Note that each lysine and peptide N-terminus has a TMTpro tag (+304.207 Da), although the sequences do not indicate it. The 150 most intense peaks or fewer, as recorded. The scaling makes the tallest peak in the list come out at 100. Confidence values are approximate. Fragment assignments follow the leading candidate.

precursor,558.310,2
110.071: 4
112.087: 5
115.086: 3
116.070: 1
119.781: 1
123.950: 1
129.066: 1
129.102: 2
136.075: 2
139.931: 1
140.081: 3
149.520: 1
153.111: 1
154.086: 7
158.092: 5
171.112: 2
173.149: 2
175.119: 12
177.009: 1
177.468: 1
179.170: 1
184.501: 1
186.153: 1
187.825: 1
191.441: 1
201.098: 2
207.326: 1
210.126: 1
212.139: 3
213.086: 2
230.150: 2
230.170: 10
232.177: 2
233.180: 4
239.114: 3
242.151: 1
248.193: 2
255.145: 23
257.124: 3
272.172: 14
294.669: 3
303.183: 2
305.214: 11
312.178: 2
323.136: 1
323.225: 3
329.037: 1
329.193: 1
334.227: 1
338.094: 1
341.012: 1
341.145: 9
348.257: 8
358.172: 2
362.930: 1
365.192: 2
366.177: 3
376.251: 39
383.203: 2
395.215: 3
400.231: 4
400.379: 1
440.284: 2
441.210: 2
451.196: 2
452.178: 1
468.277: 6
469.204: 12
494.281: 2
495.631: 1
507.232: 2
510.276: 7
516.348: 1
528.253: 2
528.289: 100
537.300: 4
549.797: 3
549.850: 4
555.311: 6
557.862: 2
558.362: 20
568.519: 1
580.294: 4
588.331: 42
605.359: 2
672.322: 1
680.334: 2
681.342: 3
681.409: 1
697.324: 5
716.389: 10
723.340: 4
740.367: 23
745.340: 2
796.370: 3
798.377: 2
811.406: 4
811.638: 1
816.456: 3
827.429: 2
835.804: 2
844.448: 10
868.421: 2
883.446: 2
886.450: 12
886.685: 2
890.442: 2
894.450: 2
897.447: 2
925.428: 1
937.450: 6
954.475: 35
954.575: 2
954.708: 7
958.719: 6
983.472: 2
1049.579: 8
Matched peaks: y1 +R 175.119 | y2 +P 272.172 | y3 +Q 400.231 | y4 +Q 528.289 | y6 +PD 740.367 | b1 +A 376.251 | b3 +PD 588.331 | b4 +Q 716.389 | b5 +Q 844.448 | y1-NH3 158.092 | y2-NH3 255.145 | y3-NH3 383.203 | y4-H2O 510.276 | y6-NH3 723.340 | b5-NH3 827.429 | a1 348.257 | a5 816.456 | prec-NH3^2 549.797 | PD internal 213.086 | QQ internal 257.124 | PDQ internal 341.145 | PDQQ internal 469.204 | immonium R-NH3 112.087 | whole tag 305.214
Proposed peptide: APDQQPR
Estimated confidence: 90%
Formula: C41[13C]7H79N13[15N]2O15; Calculated monoisotopic mass: 1114.6056 Da; Cleavages seen: 5 of 6; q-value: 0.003; Source protein: rRNA methyltransferase 3, mitochondrial (Mrm3, Q5ND52); Location: 53-59; Precursor neutral mass: 1114.605 Da; Order not fixed by the main ion series: P2-D3

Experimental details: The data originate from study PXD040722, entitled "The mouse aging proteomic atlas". Source organism: Mus musculus. The sample: strain: C57BL/6J; genotype: wild type; mixed in run: ages 6, 15, 24 and 30 months. Proteins were subjected to digestion with trypsin. MS used: Orbitrap Fusion Lumos.